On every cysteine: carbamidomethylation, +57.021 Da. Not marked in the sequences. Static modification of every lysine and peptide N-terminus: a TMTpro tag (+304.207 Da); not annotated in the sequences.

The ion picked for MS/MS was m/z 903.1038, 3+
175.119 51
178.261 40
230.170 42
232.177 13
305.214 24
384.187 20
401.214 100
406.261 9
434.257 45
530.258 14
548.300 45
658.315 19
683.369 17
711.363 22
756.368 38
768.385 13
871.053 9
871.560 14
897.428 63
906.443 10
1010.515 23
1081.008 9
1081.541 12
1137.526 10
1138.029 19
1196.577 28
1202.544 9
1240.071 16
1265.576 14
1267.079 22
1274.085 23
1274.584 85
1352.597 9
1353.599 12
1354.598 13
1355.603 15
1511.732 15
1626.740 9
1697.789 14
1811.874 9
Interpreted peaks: y1 (175.119) | intact tag (305.214) | y3-NH3 (384.187) | y3 (401.214) | a1 (406.261) | b1 (434.257) | y4 (530.258) | b2 (548.300) | y5 (658.315) | a3 (683.369) | b3 (711.363) | y9(2+) (756.368) | b4 (768.385) | b5 (897.428) | b6 (1010.515) | b13-NH3(2+) (1081.008) | b7 (1081.541) | y16(2+) (1137.526) | y16(2+) iso1 (1138.029) | b8 (1196.577) | y9 (1511.732) | y10 (1626.740) | y11 (1697.789)
Possible sequences:
1) ENYGELADCCTKQEPER: 0.99
Monoisotopic mass: 2706.2875 Da
Bond coverage: 12 of 16
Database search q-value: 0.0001
Source protein: Albumin (Alb, P07724)
Location: 106-122
Species: Mus musculus
Stretches of unproven order: C9-K12, P15-E16

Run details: The sample was sourced from Mus musculus. Experimental condition: material: heart. Proteins were cut into peptides with trypsin. MS instrument: Orbitrap Fusion Lumos | fragmentation: HCD.